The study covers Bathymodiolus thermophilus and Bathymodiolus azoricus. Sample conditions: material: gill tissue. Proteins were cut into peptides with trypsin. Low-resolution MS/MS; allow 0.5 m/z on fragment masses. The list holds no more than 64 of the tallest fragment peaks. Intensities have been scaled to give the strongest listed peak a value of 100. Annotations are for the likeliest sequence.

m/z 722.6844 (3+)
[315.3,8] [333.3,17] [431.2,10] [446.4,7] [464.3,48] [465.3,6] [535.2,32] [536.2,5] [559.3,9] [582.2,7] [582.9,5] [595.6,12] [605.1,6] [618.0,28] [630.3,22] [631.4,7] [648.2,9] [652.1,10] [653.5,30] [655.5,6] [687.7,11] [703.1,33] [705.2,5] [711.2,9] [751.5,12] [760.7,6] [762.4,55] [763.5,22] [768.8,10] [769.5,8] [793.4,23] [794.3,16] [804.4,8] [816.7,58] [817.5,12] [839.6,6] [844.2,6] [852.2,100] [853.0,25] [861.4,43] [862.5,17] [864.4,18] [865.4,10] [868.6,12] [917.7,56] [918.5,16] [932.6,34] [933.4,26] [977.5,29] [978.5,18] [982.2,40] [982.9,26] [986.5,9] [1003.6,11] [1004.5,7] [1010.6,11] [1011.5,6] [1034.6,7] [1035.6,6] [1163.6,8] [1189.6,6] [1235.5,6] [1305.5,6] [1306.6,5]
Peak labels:
315.3 → y3-H2O
333.3 → y3
431.2 → b4
446.4 → y4-H2O
464.3 → y4
465.3 → y4 13C
535.2 → y5
536.2 → y5 13C
559.3 → b5
582.2 → b11++
595.6 → y12++
618.0 → b12++
630.3 → b6
648.2 → y6
652.1 → y13++
653.5 → b13++
687.7 → y14++
703.1 → b14++
762.4 → y7
763.5 → y7 13C
768.8 → y15++
793.4 → b7
804.4 → y16++
816.7 → b16++
852.2 → b17++
861.4 → y8
862.5 → y8 13C
864.4 → b8
865.4 → b8 13C
868.6 → y17++
917.7 → b18++
932.6 → y9
977.5 → b9
978.5 → b9 13C
982.2 → b19++
1003.6 → y10
1004.5 → y10 13C
1010.6 → b20++
1034.6 → b10
1163.6 → b11
1189.6 → y12
1305.5 → b13
1306.6 → b13 13C
Putative IDs: {"SDVEQAYALGEAAVNLAMEGK": 0.99}
Modifications: none; Molecular formula: C92H148N24O34S; Monoisotopic mass: 2165.0310 Da; Mass error: +0.1 ppm; Intensity explained: 80%; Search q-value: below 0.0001